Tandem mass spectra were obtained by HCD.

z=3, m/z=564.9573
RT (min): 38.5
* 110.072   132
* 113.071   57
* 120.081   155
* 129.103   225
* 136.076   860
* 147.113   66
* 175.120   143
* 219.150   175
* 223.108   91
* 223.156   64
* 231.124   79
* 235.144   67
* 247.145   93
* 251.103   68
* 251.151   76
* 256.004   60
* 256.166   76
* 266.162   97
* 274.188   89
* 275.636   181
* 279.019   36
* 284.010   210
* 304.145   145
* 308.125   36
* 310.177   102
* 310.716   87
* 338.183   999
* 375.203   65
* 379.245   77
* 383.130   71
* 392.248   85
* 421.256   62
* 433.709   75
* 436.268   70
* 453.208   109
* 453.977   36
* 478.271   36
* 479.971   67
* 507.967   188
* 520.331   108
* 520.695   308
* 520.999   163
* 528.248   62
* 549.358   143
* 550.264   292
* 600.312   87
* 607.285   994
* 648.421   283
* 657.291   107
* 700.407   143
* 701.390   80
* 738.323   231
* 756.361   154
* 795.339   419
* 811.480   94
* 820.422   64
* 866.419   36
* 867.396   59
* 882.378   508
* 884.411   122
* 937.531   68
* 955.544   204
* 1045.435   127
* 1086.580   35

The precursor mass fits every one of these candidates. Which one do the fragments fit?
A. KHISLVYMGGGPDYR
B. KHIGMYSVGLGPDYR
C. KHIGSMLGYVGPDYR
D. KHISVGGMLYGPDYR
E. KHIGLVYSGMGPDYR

Best fit: E
The b and y ion matches total 11 for A, 11 for B, 11 for C, 10 for D and 20 for E.

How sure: 99%
Matched peaks: Imm-H = 110.072, Imm-Y = 136.076, y1 = 175.120, int(YS-CO) = 223.108, int(HI-CO) = 223.156, int(YS) = 251.103, int(HI) = 251.151, b2 = 266.162, y4²⁺ = 275.636, y5²⁺ = 304.145, int(YSG) = 308.125, y2 = 338.183, b3 = 379.245, int(HIGL) = 421.256, b4 = 436.268, y3 = 453.208, b9²⁺ = 478.271, b5 = 549.358, y4 = 550.264, y5 = 607.285, b6 = 648.421, y6 = 738.323, y7 = 795.339, b7 = 811.480, y8 = 882.378, b9-H2O = 937.531, b9 = 955.544, y9 = 1045.435, b10 = 1086.580